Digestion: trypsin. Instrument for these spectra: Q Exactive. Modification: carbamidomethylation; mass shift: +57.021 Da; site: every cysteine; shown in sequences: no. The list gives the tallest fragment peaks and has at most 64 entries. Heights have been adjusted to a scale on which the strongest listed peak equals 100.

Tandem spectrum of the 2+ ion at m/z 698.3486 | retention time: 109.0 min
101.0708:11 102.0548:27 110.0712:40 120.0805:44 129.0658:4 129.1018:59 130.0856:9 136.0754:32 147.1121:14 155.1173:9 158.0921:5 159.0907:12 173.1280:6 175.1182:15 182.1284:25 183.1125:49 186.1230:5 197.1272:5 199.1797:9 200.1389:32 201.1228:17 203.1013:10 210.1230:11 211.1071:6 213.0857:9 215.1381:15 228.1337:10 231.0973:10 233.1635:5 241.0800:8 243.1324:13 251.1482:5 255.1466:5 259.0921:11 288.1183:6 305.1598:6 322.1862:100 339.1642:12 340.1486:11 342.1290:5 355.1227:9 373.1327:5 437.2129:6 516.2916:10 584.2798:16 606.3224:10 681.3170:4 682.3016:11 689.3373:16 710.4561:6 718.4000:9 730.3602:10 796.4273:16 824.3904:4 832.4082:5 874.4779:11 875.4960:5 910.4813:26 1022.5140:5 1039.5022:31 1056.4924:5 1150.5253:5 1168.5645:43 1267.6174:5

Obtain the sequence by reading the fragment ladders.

Neutral precursor mass: 1394.683 Da, from m/z 698.3486 at charge 2+.

Series: y; read from: C-terminus; start: water plus a proton (19.018):
y1 175.1182: +156.1004 = R
y2 322.1862: +147.0680 = F
y3 437.2129: +115.0267 = D
y4 584.2798: +147.0669 = F
y6 796.4273: +212.1475 = a gap that may be L/I + V (this step gives no order)
y7 910.4813: +114.0540 = N
y9 1168.5645: +258.0832 = a mass that would fit E + E
y10 1267.6174: +99.0529 = V
From the end of the y ladder to the whole peptide (MH+): 128.07 = Q

So far the sequence reads QV[gap 258.0832]N[gap 212.1475]FDFR, with masses in place of the unread parts.

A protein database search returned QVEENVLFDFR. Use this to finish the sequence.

Gap 258.0832 -> EE (258.085)
Gap 212.1475 -> VL (212.152)
Total: 1394.683 Da calculated, 1394.683 Da from the precursor.

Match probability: 99%
Explained peaks: a1 (101.0708), imm(E) (102.0548), imm(F) (120.0805), y1-17 (158.0921), y1 (175.1182), a2 (200.1389), b2-18 (210.1230), b2-17 (211.1071), b2 (228.1337), EE-28 internal (231.0973), EE-18 internal (241.0800), EE internal (259.0921), y2-17 (305.1598), y2 (322.1862), b3-18 (339.1642), b3-17 (340.1486), EEN-18 internal (355.1227), EEN internal (373.1327), y3 (437.2129), y4 (584.2798), b6-18 (681.3170), b6-17 (682.3016), precursor-18^2+ (689.3373), y6 (796.4273), y7 (910.4813), y8 (1039.5022), b9-18 (1056.4924), y9 (1168.5645), y10 (1267.6174)